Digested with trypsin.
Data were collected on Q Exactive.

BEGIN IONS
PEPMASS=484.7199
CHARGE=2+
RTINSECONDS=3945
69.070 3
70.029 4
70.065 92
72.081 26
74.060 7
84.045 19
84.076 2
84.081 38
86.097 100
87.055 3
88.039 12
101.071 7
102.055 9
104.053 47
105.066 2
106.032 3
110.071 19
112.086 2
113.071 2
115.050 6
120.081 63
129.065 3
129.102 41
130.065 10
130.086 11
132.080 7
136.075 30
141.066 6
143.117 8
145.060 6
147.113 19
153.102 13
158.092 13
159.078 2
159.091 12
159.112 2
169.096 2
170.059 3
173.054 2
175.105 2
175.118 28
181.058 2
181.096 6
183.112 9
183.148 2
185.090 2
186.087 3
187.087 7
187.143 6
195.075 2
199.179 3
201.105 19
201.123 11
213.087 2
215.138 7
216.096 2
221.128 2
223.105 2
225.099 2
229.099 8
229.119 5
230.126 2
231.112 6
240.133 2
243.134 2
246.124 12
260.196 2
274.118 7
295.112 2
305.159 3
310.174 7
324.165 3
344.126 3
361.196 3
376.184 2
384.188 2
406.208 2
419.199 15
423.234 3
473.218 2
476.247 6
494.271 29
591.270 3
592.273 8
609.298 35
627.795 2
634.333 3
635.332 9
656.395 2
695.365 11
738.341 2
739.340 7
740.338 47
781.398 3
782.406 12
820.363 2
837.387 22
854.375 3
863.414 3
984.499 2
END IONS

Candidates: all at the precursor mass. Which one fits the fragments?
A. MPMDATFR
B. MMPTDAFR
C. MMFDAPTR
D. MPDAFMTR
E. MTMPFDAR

A, namely MPMDATFR. Ion matches (b and y): 8 for A, 5 for B, 3 for C, 6 for D and 3 for E.

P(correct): 0.99
Fragment matches: y1 at 175.118, y3 at 423.234, y4 at 494.271, y5 at 609.298, y6 at 740.338, y7 at 837.387, y7++ at 419.199, b2 at 229.099, y1-NH3 at 158.092, y3-NH3 at 406.208, y5-NH3 at 592.273, y7-NH3 at 820.363, a2 at 201.105, internal PMD at 344.126, Imm-P at 70.065, Imm-T at 74.060, Imm-D at 88.039, Imm-M at 104.053, Imm-R-NH3 at 112.086, Imm-F at 120.081